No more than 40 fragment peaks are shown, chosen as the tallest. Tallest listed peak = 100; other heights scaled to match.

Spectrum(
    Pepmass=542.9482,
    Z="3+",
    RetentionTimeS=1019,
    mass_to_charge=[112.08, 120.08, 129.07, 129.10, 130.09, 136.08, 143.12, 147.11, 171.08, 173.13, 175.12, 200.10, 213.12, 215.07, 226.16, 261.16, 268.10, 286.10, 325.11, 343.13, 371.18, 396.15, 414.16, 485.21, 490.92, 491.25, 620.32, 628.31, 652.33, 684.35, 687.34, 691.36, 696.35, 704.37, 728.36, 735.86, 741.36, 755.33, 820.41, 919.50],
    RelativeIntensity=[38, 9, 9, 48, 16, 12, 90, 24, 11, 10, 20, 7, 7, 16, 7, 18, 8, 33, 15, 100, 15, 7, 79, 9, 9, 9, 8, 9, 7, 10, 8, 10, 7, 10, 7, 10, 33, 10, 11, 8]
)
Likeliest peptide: K[+27.9949]PM[+15.9949]VLGHEASGTVEK (speculative, 35%); else none of these (fair, 65%)
Precursor neutral mass: 1625.823 Da
Annotated peaks: 129.10 = a1; 130.09 = y1-NH3; 147.11 = y1; 226.16 = a2; 620.32 = y6; 687.34 = y13²⁺; 691.36 = y7; 735.86 = y14²⁺; 820.41 = y8

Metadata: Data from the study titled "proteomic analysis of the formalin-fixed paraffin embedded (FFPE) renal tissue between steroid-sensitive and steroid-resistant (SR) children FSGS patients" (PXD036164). Sample origin: Homo sapiens. Digestion enzyme: trypsin. Instrument used: Q Exactive HF. Fragmentation used: HCD.